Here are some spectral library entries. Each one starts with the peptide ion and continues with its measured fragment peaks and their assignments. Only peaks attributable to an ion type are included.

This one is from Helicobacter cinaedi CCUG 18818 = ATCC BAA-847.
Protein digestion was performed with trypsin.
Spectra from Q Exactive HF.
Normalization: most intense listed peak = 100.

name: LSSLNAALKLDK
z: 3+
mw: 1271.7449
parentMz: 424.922
mzs: [129.102, 130.086, 147.113, 173.128, 183.113, 201.123, 257.125, 262.138, 270.145, 357.214, 370.207, 375.223, 436.763, 470.299, 493.306, 503.321, 616.401, 687.439, 758.478, 855.493, 872.520]
intensities: [100, 31, 43, 60, 8, 17, 10, 10, 12, 5, 7, 13, 6, 6, 6, 11, 13, 25, 21, 11, 30]
ann: ["y1-H2O", "y1-NH3", "y1", "a2", "b2-H2O", "b2", "internal-NAA", "y2", "b3-H2O", "y3-H2O", "internal-LNAA", "y3", "y8²⁺", "internal-LKLD", "y9²⁺", "y4", "y5", "y6", "y7", "y8-NH3", "y8"]
Chance of being right: 99%

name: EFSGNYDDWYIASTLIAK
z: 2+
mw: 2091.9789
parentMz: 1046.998
mzs: [120.081, 129.102, 130.086, 136.076, 145.061, 147.112, 159.092, 172.071, 200.139, 215.139, 218.150, 235.108, 249.123, 259.105, 274.119, 277.118, 278.115, 284.161, 302.113, 302.169, 328.223, 331.234, 346.140, 373.209, 394.124, 403.160, 415.254, 417.141, 422.168, 444.317, 465.176, 517.205, 518.188, 535.216, 545.364, 578.258, 580.204, 632.398, 680.268, 681.257, 698.274, 703.435, 816.519, 910.321, 979.580, 1096.404, 1114.422, 1165.662, 1280.683, 1395.719, 1558.774]
intensities: [23, 25, 12, 21, 11, 27, 14, 9, 11, 7, 61, 7, 76, 71, 7, 20, 7, 12, 8, 9, 6, 42, 32, 22, 8, 9, 7, 15, 10, 27, 11, 18, 33, 7, 26, 6, 17, 55, 33, 18, 7, 100, 79, 8, 83, 11, 6, 33, 29, 39, 19]
ann: ["immonium F", "y1-H2O", "y1-NH3", "immonium Y", "internal-SG", "y1", "immonium W", "internal-GN", "y2-H2O", "internal-TL", "y2", "internal-FS", "a2", "b2-H2O", "internal-DW-CO", "b2", "internal-NY", "internal-STL-H2O", "internal-DW", "internal-STL", "internal-TLI", "y3", "b3-H2O", "internal-IAST", "internal-YDD", "b4-H2O", "internal-STLI", "internal-DDW", "internal-SGNY", "y4", "internal-DWY", "b5-H2O", "b5-NH3", "b5", "y5", "internal-DWYI", "internal-YDDW", "y6", "b6-H2O", "b6-NH3", "b6", "y7", "y8", "b8-H2O", "y9", "b9-H2O", "b9", "y10", "y11", "y12", "y13"]
Chance of being right: 99%

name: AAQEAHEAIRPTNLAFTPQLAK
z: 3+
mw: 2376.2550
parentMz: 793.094
mzs: [101.071, 110.072, 115.087, 120.081, 129.102, 130.086, 143.082, 147.113, 200.139, 218.150, 271.139, 329.145, 331.235, 339.204, 383.157, 400.184, 410.241, 471.219, 539.267, 556.347, 580.286, 608.277, 657.399, 695.348, 728.920, 751.891, 785.455, 787.412, 804.468, 808.356, 820.980, 860.940, 875.496, 876.985, 885.500, 902.460, 911.468, 921.447, 954.030, 989.552, 990.049, 1024.023, 1024.524, 1054.076, 1077.536, 1300.724]
intensities: [100, 14, 50, 16, 52, 34, 27, 62, 41, 72, 27, 23, 42, 41, 12, 31, 26, 16, 16, 73, 18, 27, 19, 22, 18, 40, 13, 98, 17, 12, 34, 59, 19, 11, 58, 46, 74, 19, 73, 41, 61, 30, 47, 31, 17, 11]
ann: ["immonium Q", "immonium H", "a2", "immonium F", "y1-H2O", "y1-NH3", "b2", "y1", "y2-H2O", "y2", "b3", "internal-AQE", "y3", "internal-PQL", "b4-NH3", "b4", "internal-PQLA", "b5", "b10²⁺", "y5", "a6", "b6", "y6", "b13²⁺", "y13²⁺", "b14²⁺", "y14²⁺", "b15²⁺", "y7", "b8", "y15²⁺", "b16²⁺", "y8", "y16-NH3²⁺", "y16²⁺", "b17-H2O²⁺", "b17²⁺", "b9", "y17²⁺", "y18²⁺", "y18²⁺ isotope", "b19²⁺", "b19²⁺ isotope", "y19²⁺", "b10", "y12"]
Chance of being right: 99%

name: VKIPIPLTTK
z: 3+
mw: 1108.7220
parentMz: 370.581
mzs: [129.103, 130.086, 147.113, 211.144, 228.172, 230.150, 248.160, 280.178, 312.192, 323.246, 339.240, 341.254, 349.209, 438.308, 444.283, 452.324, 462.297, 559.346]
intensities: [91, 20, 41, 38, 37, 10, 33, 40, 24, 17, 13, 32, 54, 33, 11, 12, 40, 100]
ann: ["y1-H2O", "y1-NH3", "y1", "b2-NH3", "b2", "y2-H2O", "y2", "y5²⁺", "internal-PLT", "b3-H2O", "internal-KIP", "b3", "y3", "b4", "y4-H2O", "internal-KIPI", "y4", "y5"]
Chance of being right: 99%